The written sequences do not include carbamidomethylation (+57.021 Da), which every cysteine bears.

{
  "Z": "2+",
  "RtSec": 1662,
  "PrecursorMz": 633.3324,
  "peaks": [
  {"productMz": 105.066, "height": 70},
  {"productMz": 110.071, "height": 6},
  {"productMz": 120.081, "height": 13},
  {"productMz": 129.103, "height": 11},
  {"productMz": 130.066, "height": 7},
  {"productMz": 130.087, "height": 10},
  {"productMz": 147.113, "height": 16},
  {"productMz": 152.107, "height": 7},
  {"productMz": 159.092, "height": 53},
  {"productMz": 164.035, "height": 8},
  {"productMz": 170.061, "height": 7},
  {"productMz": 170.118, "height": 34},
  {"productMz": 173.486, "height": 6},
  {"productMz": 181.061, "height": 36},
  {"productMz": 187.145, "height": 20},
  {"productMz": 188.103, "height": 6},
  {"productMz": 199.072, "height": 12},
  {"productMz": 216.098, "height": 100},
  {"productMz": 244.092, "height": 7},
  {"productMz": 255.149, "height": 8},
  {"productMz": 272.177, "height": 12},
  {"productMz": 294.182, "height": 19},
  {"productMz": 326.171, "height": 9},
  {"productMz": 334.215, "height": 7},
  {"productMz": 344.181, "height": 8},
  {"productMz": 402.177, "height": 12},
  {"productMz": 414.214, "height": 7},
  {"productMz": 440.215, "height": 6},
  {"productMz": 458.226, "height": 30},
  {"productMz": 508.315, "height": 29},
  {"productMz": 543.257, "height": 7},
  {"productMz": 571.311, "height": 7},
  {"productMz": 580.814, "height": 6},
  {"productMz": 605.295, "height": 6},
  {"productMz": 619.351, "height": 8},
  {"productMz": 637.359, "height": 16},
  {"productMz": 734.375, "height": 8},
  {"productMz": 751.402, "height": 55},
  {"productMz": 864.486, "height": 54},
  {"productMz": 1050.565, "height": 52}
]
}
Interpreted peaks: 147.113 [y1] | 294.182 [y2] | 508.315 [y3] | 637.359 [y4] | 751.402 [y5] | 864.486 [y6] | 1050.565 [y7] | 216.098 [b2] | 402.177 [b3] | 129.103 [y1-H2O] | 130.087 [y1-NH3] | 619.351 [y4-H2O] | 734.375 [y5-NH3] | 580.814 [y8-H2O++] | 199.072 [b2-NH3] | 188.103 [a2] | 244.092 [int(NE)] | 326.171 [int(EK[+86.0368]-H2O)] | 344.181 [int(EK[+86.0368])] | 414.214 [int(WLN)] | 440.215 [int(NEK[+86.0368]-H2O)] | 458.226 [int(NEK[+86.0368])] | 543.257 [int(WLNE)] | 571.311 [int(LNEK[+86.0368])] | 605.295 [int(NEK[+86.0368]F)] | 120.081 [F immonium] | 159.092 [W immonium]
Interpretation: SQWLNEK[+86.0368]FK - 0.90
Modified residues: hydroxyisobutyrylation on K7
Theoretical neutral mass: 1264.6452 Da
Precursor mass error: +4.0 ppm
Matched intensity: 71%
Bond coverage: 7 of 8
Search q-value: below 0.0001
Stretches of unproven order: S1-Q2

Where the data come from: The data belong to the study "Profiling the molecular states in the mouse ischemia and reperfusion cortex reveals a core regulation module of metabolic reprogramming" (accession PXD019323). Source organism: Mus musculus. The digestion used trypsin. The fragmentation method was HCD, and the measurements were made on Q Exactive Plus.